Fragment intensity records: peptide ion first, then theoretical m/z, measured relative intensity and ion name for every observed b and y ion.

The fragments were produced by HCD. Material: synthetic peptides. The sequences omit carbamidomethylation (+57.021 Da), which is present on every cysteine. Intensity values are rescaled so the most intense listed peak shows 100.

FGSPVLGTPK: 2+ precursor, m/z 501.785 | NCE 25
205.097	54.4 b2
244.166	15.2 y2
292.129	44.3 b3
307.697	1.3 y6++
345.213	3.8 y3
356.224	100.0 y7++
399.740	46.8 y8++
402.235	13.9 y4
488.250	2.5 b5
515.319	19.0 y5
601.334	2.5 b6
614.387	8.9 y6
711.440	50.6 y7
798.472	15.2 y8
855.493	21.5 y9

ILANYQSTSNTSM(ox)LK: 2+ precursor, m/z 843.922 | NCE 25
147.113	7.0 y1
227.175	53.0 b2
260.197	9.0 y2
298.213	18.0 b3
407.232	8.0 y3
412.255	21.0 b4
494.264	14.0 y4
556.766	3.0 y10++
575.319	23.0 b5
595.312	12.0 y5
638.298	13.0 y11++
695.319	13.0 y12++
703.377	14.0 b6
709.355	15.0 y6
730.838	33.0 y13++
787.380	15.0 y14++
790.409	3.0 b7
796.387	32.0 y7
891.457	2.0 b8
897.435	35.0 y8
984.467	100.0 y9
1092.532	2.0 b10
1112.525	70.0 y10
1193.580	3.0 b11
1275.589	38.0 y11
1389.631	26.0 y12
1427.647	1.0 b13
1460.669	32.0 y13
1540.731	2.0 b14

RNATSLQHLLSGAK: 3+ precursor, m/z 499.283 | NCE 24
363.219	66.7 y7++
454.738	100.0 b8++
475.287	66.7 y5
511.281	66.7 b9++
530.268	66.7 b5
588.372	66.7 y6
643.352	66.7 b6
675.368	66.7 b13++
725.430	100.0 y7
771.411	66.7 b7